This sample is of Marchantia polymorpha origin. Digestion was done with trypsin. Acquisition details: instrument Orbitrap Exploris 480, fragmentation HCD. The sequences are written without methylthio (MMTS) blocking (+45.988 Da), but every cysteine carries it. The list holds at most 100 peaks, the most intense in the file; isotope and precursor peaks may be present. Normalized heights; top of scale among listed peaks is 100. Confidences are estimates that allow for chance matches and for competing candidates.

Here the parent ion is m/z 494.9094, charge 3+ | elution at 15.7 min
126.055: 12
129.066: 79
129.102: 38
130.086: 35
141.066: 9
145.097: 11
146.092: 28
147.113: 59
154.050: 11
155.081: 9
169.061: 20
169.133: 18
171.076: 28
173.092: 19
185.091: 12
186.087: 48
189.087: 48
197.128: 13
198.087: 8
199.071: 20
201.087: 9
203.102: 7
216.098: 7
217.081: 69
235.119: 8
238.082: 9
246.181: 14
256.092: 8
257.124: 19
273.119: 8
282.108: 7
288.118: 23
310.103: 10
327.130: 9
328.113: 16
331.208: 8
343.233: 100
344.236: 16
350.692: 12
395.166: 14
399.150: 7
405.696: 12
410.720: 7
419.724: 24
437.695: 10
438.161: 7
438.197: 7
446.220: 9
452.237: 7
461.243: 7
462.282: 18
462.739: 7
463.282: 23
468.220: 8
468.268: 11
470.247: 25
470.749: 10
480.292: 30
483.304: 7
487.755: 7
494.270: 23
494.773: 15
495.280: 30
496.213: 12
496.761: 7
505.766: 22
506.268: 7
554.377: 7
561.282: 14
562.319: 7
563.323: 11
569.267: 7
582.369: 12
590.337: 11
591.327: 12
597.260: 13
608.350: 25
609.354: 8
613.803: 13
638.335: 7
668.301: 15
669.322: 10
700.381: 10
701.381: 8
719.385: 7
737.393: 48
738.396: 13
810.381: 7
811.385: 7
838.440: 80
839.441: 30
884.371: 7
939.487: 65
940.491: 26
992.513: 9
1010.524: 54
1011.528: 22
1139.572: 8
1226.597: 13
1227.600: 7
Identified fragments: y1 (147.113); y2 (246.181); y3 (343.233); y4 (480.292); y5 (608.350); y6 (737.393); y7 (838.440); y7^2 (419.724); y8 (939.487); y8^2 (470.247); y9 (1010.524); y9^2 (505.766); y10 (1139.572); y11 (1226.597); y11^2 (613.803); b2 (129.066); b3 (257.124); y1-18 (129.102); y1-17 (130.086); y4-18 (462.282); y5-17 (591.327); y6-18 (719.385); y7-18^2 (410.720); y8-18^2 (461.243); y9-18 (992.513); y9-18^2 (496.761); y10-18^2 (561.282); y12-17^2 (669.322); b4-17 (327.130); AT-28 internal (145.097); AT-18 internal (155.081); PV-28 internal (169.133); AT internal (173.092); TT-18 internal (185.091); GQ internal (186.087); SE-28 internal (189.087); PV internal (197.128); QS-18 internal (198.087); SE-18 internal (199.071); EA internal (201.087); TT internal (203.102); QS internal (216.098); SE internal (217.081); HP internal (235.119); GQS internal (273.119); SEA internal (288.118); EQH internal (395.166); TEQH internal (496.213); y3 isotope (344.236); y8^2 isotope (470.749); y9^2 isotope (506.268); y5 isotope (609.354); y6 isotope (738.396); y7 isotope (839.441); y8 isotope (940.491); y9 isotope (1011.528); y11 isotope (1227.600)
Proposed peptides:
1. AGQSEATTEQHPVK: 99%
PTMs: none; Calculated monoisotopic mass: 1481.7110 Da; Bond coverage: 12 of 13; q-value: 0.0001; Order not fixed by the main ion series: A1-G2